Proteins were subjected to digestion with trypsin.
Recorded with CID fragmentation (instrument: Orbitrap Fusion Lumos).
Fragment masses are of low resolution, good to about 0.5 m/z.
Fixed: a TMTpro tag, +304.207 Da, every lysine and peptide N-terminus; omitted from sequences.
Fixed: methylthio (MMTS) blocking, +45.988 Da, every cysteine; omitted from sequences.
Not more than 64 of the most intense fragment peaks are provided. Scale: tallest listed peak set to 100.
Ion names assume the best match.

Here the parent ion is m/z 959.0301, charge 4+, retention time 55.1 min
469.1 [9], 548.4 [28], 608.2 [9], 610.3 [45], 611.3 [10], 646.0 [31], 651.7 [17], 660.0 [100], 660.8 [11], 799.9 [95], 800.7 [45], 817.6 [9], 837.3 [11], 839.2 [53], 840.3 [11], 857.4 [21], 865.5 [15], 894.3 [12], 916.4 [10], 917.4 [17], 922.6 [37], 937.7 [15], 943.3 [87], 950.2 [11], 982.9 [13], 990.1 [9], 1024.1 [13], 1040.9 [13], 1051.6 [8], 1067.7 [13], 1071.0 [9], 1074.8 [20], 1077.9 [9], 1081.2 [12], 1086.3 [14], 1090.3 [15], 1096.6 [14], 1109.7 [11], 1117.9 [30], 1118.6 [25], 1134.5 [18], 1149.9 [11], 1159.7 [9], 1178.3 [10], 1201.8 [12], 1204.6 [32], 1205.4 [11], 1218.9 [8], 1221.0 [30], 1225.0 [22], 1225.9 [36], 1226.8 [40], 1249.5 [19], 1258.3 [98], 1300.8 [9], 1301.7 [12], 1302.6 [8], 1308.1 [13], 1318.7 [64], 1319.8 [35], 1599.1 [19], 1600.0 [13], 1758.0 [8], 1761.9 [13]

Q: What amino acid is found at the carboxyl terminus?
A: Lysine [K].

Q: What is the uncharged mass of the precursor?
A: The expression (m/z − 1.00728) × 4 evaluates to 3832.091 Da.

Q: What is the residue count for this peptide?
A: Residues: 23.

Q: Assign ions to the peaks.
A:
548.4	y2
1067.7	y4
608.2	y5++
651.7	y6++
1599.1	y9
799.9	y9++
857.4	y10++
1024.1	y13++
1081.2	y14++
1258.3	y17++
839.2	y17+++
1308.1	y18++
1134.5	y22+++
865.5	b2
610.3	b5++
1318.7	b6
660.0	b6++
837.3	b9++
894.3	b10++
1117.9	b14++
1300.8	b6-H2O
1051.6	b13-H2O++
1319.8	b6 isotope
1600.0	y9 isotope

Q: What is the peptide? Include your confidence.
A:
* QKPQEVPQENGM[Oxidation]EDPSISFSKPK 99%

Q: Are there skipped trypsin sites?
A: Missed cleavages: none.

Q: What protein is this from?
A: Nucleolar protein 56 (NOP56, O00567), residues 485 to 507.

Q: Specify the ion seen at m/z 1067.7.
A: For m/z 1067.7, the assignment is y4: the last 4 residues (SKPK), charge 1+.